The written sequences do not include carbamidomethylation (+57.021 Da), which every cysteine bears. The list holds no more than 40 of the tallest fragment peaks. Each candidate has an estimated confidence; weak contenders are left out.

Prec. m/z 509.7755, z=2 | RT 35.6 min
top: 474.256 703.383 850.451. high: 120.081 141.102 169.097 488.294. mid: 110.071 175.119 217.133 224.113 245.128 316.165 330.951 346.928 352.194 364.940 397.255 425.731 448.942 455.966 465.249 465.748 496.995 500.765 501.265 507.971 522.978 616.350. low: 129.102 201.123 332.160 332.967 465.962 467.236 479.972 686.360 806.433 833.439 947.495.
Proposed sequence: APFSQGQKR
P(correct): 99%
Modifications: none
Molecular formula: C44H71N15O13
Theoretical neutral mass: 1017.5356 Da
Precursor error: +0.9 ppm
Matched intensity: 77%
Observed mass: 1017.536 Da
Order taken from the database: G6-K8
Matched peaks: 120.08 imm. F; 141.10 a2; 169.10 b2; 175.12 y1; 217.13 PF-CO internal; 245.13 PF internal; 316.17 b3; 332.16 PFS internal; 352.19 y6^2; 425.73 y7^2; 465.25 y8-H2O^2; 465.75 y8-NH3^2; 474.26 y8^2; 488.29 y4; 500.77 precursor-H2O^2; 501.27 precursor-NH3^2; 616.35 y5; 686.36 y6-NH3; 703.38 y6; 850.45 y7; 947.50 y8

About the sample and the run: Organism of origin: Homo sapiens. Fragmentation technique: HCD.